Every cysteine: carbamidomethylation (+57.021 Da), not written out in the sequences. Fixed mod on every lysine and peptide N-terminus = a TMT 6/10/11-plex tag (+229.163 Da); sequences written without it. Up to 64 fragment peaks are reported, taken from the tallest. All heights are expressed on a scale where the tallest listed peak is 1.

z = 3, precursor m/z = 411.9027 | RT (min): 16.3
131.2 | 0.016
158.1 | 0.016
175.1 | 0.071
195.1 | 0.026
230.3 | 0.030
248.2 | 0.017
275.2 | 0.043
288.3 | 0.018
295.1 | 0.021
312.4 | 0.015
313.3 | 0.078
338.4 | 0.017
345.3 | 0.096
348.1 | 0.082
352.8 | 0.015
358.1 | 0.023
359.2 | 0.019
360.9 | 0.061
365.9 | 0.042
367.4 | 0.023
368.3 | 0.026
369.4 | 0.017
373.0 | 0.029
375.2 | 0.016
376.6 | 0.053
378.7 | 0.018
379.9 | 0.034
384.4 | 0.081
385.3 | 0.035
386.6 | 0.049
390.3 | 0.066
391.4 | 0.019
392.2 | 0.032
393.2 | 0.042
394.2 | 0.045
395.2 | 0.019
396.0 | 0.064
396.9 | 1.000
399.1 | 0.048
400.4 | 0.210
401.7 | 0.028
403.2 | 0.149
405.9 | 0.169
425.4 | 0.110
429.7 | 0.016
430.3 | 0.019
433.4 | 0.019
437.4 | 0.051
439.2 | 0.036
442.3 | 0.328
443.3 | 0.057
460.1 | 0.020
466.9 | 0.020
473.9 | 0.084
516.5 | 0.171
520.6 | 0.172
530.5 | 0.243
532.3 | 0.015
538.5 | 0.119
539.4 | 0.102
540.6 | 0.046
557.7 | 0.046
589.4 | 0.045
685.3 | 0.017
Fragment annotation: {"y1+": 175.1, "b1+": 393.2, "b5++": 396.9, "precursor-H2O+++": 405.9, "b6++": 425.4, "y4+": 442.3, "y4+ 13C": 443.3, "b7++": 473.9, "b8++": 530.5}
Top candidate: YRGADGPLR
Probability correct: 98%
Modified residues: only the fixed ones; Molecular formula: C51[13C]4H89N16[15N]O15; Theoretical neutral mass: 1232.6829 Da; Source protein: Choline dehydrogenase, mitochondrial (CHDH, Q8NE62); Residues: 180-188; Organism: Homo sapiens; Observed mass: 1232.686 Da

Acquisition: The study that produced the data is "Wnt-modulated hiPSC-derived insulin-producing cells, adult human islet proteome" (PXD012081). In terms of species, the sample is from Homo sapiens. Sample details: run type: fraction series; material: hiPSC-derived pancreatic endocrine cells and adult pancreatic islets (mixed in TMT pool); extract: basic pH reversed-phase peptide fraction. Protein digestion was performed with trypsin. Acquired on Orbitrap Fusion with CID. Fragments were measured at unit resolution, so match them within 0.5 m/z.